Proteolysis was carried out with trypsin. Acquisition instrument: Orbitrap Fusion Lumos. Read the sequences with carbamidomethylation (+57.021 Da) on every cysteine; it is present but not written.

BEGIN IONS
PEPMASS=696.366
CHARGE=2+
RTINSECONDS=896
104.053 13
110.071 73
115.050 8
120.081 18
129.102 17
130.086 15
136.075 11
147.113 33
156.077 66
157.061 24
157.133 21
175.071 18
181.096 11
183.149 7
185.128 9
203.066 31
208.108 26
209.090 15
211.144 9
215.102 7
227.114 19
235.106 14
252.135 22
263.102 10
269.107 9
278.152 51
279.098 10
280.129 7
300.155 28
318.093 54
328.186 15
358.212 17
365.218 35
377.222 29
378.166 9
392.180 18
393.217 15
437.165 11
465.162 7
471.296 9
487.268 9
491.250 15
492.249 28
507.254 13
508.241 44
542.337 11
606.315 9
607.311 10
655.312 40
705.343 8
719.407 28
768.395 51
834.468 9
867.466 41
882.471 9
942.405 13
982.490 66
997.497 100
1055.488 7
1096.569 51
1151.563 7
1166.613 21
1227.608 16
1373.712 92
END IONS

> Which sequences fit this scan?
QPALDVLYDVMK
Probability: 0.99

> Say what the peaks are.
- 997.497: b(9)-H2O
- 982.490: y(8)
- 278.152: y(2)
- 1096.569: b(10)-H2O
- 768.395: y(6)
- 508.241: b(5)-NH3
- 867.466: y(7)
- 655.312: y(5)
- 147.113: y(1)
- 377.222: y(3)
- 300.155: internal-ALD
- 492.249: y(4)
- 719.407: b(7)-H2O
- 208.108: b(2)-H2O
- 1166.613: y(10)
- 157.133: internal-AL-CO
- 392.180: internal-LYD
- 129.102: y(1)-H2O
- 1227.608: b(11)-H2O
- 130.086: y(1)-NH3
- 491.250: internal-DVLY
- 393.217: b(4)-NH3
- 328.186: internal-LDV
- 209.090: b(2)-NH3
- 104.053: immonium M
- 507.254: b(5)-H2O
- 136.075: immonium Y
- 279.098: internal-YD
- 607.311: b(6)-NH3
- 185.128: internal-AL
- 882.471: b(8)-H2O
- 378.166: internal-YDV
- 280.129: b(3)-NH3
- 215.102: internal-DV

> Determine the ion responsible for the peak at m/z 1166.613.
m/z 1166.613 is identified as y(10), representing the last 10 residues (ALDVLYDVMK), charge 1+.

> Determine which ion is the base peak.
The peak at m/z 997.497 is assigned to b(9)-H2O, which represents the first 9 residues (QPALDVLYD), charge 1+ after loss of water.

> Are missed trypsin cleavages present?
No site was missed.

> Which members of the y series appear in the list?
y1, y2, y3, y4, y5, y6, y7, y8 and y10.